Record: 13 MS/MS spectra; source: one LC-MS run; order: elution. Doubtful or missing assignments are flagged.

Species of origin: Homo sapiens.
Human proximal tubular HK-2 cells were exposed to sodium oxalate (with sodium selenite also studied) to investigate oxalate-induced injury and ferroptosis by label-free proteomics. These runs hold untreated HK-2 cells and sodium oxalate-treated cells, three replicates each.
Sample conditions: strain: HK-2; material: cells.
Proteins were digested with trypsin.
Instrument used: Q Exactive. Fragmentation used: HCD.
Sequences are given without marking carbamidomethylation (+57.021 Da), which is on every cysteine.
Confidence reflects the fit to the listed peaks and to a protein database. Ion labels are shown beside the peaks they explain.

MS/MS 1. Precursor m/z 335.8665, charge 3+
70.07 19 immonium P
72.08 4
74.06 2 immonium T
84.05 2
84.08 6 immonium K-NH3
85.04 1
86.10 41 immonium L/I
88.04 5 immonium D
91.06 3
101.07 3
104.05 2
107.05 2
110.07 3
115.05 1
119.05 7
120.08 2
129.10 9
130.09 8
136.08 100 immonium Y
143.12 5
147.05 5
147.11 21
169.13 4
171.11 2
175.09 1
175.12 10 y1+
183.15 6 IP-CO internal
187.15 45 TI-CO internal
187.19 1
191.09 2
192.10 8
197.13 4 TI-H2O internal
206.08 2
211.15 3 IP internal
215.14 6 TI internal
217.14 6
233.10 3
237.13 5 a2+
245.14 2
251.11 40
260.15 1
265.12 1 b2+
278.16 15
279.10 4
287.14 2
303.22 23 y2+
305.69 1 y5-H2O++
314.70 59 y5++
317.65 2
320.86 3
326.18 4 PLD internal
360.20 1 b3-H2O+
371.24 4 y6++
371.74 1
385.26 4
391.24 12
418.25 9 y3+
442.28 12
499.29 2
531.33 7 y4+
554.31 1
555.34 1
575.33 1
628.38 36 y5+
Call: YTIPLDKR, firm
Error: +12.1 ppm
Explained intensity: 65%
Bond coverage: 6 of 7

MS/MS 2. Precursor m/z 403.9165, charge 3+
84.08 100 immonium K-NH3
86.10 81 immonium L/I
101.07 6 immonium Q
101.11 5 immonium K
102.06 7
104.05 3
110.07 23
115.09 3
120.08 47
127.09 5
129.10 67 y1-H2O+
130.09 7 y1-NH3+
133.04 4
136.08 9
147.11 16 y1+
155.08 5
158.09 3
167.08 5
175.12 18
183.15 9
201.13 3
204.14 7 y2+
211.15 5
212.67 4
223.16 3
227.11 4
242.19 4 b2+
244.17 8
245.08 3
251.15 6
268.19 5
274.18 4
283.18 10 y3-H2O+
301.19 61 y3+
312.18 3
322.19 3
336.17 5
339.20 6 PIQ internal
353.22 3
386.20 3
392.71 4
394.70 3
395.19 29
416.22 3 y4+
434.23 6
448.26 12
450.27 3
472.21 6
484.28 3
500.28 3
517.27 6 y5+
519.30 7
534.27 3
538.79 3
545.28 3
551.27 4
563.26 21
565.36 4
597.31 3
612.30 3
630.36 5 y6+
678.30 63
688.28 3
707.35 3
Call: LKPIQLTDPGK, firm
Error: +12.2 ppm
Explained intensity: 49%
Bond coverage: 7 of 10

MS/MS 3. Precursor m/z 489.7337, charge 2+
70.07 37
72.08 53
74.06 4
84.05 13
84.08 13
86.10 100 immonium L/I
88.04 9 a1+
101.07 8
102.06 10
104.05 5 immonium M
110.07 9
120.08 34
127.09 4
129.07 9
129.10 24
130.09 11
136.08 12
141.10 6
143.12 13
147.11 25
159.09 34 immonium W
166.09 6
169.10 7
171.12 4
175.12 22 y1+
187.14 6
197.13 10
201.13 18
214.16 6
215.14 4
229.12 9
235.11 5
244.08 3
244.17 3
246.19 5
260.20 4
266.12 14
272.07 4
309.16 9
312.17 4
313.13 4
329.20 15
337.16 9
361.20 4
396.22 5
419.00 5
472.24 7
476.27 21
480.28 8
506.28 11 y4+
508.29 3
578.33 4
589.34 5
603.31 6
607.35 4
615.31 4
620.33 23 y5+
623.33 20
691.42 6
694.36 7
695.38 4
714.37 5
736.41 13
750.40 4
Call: DGWNSMIR, tentative

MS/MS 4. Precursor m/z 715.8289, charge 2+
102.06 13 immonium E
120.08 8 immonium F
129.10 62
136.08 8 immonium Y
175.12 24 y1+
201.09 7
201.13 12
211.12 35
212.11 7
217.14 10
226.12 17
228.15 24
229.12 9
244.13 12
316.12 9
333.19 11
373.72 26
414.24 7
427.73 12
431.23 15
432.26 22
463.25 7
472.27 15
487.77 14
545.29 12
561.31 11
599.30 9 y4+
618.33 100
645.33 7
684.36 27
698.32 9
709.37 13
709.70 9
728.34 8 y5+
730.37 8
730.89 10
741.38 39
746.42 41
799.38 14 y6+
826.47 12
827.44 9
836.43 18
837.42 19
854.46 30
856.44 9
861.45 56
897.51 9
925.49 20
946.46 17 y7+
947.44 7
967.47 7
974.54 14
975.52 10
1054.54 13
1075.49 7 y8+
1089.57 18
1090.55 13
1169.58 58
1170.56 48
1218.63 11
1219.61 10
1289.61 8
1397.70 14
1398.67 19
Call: SGPNEFAEFYNR, good
Error: +11.9 ppm
Explained intensity: 9%
Bond coverage: 6 of 11

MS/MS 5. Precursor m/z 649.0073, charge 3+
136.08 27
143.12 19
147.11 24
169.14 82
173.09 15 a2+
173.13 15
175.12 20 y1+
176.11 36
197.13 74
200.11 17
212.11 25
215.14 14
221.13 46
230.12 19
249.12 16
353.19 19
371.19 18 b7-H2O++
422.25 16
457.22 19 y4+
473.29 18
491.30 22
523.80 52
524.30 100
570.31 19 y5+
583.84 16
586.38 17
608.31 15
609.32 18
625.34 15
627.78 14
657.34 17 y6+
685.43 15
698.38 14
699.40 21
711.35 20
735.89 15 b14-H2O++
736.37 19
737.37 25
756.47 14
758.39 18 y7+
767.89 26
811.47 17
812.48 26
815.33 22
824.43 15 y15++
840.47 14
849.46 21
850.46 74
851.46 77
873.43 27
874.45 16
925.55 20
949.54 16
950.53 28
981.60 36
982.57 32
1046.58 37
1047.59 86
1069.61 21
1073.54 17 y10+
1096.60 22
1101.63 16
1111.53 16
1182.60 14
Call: EAPNPIHLTVDTSLQN(-17.03)GR, speculative; else EAPNPIHLTVDTSLQ(-17.03)NGR, speculative

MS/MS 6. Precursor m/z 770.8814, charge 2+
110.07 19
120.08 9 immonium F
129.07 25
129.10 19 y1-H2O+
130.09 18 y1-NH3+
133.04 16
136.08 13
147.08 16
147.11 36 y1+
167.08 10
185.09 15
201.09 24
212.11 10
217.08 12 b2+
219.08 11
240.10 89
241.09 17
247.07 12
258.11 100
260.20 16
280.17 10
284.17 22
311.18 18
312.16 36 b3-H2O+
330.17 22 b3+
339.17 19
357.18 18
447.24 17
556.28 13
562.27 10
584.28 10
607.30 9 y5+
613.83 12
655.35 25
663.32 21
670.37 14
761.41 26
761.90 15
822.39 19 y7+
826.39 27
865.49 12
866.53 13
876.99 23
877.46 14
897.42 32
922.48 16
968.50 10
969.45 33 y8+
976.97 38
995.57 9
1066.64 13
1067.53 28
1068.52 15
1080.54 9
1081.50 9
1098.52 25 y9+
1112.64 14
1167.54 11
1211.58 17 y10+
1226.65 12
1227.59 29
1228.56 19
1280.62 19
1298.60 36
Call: DTILEFSQNMNTK, firm
Error: +15.8 ppm
Explained intensity: 20%
Bond coverage: 7 of 12

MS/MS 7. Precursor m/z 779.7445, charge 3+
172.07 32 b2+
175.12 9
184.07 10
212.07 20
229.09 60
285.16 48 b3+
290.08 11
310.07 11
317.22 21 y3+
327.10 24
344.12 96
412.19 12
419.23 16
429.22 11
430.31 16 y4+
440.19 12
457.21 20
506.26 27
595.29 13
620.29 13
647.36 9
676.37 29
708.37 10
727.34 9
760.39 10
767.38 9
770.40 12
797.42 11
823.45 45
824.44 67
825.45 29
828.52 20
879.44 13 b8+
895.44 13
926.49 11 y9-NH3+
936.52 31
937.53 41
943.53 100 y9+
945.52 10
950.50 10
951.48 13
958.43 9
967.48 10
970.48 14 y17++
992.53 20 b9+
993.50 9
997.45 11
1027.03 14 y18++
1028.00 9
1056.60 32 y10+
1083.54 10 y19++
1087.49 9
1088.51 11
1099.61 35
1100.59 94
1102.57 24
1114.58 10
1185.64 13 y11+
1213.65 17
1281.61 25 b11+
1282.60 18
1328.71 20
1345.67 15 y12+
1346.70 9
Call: NGLLTEHNICEIN(+0.98)GQNVIGLK, tentative; else NGLLTEHNICEINGQN(+0.98)VIGLK, speculative; else NGLLTEHNICEINGQ(+0.98)NVIGLK, speculative

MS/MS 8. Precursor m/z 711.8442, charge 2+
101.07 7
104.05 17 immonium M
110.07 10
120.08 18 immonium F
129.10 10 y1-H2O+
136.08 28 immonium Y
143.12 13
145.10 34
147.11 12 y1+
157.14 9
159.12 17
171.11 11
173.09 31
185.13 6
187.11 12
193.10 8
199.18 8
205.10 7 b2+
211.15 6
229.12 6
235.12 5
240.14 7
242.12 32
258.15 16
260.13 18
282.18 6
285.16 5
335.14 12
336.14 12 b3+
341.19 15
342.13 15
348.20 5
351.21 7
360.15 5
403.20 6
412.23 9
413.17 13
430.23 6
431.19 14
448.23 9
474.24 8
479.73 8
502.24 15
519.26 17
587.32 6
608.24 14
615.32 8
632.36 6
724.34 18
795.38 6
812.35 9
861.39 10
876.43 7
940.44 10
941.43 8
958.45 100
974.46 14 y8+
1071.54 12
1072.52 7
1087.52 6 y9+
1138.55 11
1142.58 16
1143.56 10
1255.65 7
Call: FGMIYDSLDYAK, tentative

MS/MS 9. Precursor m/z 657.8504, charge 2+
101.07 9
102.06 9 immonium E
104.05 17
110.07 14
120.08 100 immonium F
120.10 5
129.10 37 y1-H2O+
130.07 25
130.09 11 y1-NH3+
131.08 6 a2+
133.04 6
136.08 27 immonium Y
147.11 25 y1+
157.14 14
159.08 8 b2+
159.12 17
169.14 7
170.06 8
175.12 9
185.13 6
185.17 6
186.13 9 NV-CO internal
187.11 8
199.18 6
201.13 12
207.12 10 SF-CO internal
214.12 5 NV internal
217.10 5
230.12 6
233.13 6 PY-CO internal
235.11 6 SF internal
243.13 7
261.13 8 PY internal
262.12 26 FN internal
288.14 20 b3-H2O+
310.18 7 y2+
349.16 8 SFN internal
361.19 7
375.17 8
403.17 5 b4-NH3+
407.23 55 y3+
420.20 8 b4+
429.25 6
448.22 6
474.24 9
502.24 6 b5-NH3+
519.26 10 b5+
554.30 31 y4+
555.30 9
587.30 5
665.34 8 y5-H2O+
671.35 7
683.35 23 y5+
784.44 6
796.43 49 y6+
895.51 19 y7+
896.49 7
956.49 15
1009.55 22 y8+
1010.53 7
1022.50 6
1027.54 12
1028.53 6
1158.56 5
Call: ASFNVIEFPYK, firm
Error: +15.7 ppm
Explained intensity: 65%
Bond coverage: 9 of 10

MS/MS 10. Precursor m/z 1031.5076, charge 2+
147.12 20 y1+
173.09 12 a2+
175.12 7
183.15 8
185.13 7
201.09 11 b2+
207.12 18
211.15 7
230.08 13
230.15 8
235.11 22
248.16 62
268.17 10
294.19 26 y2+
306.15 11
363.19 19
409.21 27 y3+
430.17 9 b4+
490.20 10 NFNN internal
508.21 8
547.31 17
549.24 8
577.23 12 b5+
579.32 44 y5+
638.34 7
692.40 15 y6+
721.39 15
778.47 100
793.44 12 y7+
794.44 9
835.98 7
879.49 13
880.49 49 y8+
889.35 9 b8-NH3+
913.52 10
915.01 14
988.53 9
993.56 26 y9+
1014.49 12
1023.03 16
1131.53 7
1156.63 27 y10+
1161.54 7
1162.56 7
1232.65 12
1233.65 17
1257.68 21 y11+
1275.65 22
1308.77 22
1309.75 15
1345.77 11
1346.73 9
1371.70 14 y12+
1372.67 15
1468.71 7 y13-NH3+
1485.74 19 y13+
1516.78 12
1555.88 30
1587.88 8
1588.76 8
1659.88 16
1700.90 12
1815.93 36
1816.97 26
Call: AEDNFNNTYISTIGIDFK, firm
Error: +15.3 ppm
Explained intensity: 34%
Bond coverage: 14 of 17

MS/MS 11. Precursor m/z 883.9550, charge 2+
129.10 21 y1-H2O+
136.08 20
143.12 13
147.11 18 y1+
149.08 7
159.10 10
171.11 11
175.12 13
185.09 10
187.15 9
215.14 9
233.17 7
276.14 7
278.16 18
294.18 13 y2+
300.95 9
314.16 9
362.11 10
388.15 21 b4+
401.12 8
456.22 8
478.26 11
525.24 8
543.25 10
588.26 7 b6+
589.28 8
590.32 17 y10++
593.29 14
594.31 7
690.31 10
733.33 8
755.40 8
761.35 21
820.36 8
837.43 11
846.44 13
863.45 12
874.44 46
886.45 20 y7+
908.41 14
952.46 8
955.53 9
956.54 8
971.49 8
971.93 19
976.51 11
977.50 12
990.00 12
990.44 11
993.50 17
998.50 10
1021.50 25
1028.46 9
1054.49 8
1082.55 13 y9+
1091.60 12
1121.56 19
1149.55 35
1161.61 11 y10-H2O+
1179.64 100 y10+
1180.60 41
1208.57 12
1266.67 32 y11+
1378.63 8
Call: TGNDLSPPVSFNLMFK, good
Error: +13.9 ppm
Explained intensity: 29%
Bond coverage: 7 of 15

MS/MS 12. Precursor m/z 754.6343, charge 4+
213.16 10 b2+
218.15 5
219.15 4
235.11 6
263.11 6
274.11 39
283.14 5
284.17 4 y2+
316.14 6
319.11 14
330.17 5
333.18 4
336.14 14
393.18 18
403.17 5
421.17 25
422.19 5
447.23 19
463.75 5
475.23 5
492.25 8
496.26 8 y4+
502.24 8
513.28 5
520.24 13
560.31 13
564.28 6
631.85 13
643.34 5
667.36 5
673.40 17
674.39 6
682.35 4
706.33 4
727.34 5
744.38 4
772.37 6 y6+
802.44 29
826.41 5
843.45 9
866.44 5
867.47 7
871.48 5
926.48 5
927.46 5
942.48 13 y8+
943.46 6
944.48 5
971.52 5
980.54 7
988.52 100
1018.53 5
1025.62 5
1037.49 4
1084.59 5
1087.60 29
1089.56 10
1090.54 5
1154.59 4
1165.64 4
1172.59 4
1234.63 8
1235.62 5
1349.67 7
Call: VLLDAVCNHLNLVEGDYFGLEFPDHK selected as M+1, tentative

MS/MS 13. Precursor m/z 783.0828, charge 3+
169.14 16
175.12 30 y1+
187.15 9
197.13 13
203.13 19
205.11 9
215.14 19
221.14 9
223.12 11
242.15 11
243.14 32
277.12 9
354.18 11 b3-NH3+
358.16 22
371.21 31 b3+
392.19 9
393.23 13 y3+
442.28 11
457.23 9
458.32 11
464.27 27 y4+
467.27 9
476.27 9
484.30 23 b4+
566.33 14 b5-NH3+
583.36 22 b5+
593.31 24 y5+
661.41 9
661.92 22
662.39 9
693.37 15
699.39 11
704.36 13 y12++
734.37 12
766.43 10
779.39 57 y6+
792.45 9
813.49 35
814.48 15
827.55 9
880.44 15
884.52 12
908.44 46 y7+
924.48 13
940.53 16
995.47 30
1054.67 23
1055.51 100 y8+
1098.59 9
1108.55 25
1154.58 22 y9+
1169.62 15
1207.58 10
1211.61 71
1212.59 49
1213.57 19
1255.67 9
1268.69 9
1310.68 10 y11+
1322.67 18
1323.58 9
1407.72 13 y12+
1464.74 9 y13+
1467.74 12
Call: AK(+43.01)QIVWNGPVGVFEWEAFAR, fair; else (+43.01)-AKQIVWNGPVGVFEWEAFAR, speculative